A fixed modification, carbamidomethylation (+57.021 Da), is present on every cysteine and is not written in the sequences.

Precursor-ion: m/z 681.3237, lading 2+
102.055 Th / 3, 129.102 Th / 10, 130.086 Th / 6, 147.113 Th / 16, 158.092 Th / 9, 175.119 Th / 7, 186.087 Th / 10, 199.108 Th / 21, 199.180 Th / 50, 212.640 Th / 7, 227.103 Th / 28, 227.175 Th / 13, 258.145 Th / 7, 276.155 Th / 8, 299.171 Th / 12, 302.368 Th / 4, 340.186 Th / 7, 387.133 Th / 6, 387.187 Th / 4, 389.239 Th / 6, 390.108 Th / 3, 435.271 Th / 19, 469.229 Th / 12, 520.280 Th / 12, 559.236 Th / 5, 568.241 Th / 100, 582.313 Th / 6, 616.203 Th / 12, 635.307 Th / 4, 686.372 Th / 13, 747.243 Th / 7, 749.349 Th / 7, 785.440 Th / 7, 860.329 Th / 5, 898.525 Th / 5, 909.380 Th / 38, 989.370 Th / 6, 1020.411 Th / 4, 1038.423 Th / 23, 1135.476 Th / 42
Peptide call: LLPECNDMLEK, 99%
Monoisotopic mass: 1360.6367 Da | Precursor mass error: -2.8 ppm | Matched intensity: 78% | Backbone bonds with an ion: 9 of 10 | Protein match: Type 4 apparatus protein DotY (dotY, Q5ZYR7) | Precursor neutral mass: 1360.633 Da | Order not fixed by the main ion series: none
Fragment ions: y1+ +K at 147.113; y2+ +E at 276.155; y3+ +L at 389.239; y4+ +M at 520.280; y5+ +D at 635.307; y6+ +N at 749.349; y7+ +C at 909.380; y8+ +E at 1038.423; y9+ +P at 1135.476; y9++ at 568.241; b2+ +LL at 227.175; y1-H2O+ at 129.102; y1-NH3+ at 130.086; y2-H2O+ at 258.145; y8-H2O+ at 1020.411; y9-H2O++ at 559.236; a2+ at 199.180; internal PE-CO at 199.108; internal PE at 227.103; internal LPE at 340.186; internal PEC at 387.133; internal CND at 390.108; internal PECND at 616.203; internal PECNDM at 747.243; E immonium at 102.055

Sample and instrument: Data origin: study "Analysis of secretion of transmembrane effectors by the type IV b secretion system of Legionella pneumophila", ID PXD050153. Organism of origin: Legionella pneumophila. The proteins were cleaved with trypsin. Mass spectrometer Q Exactive, fragmentation HCD.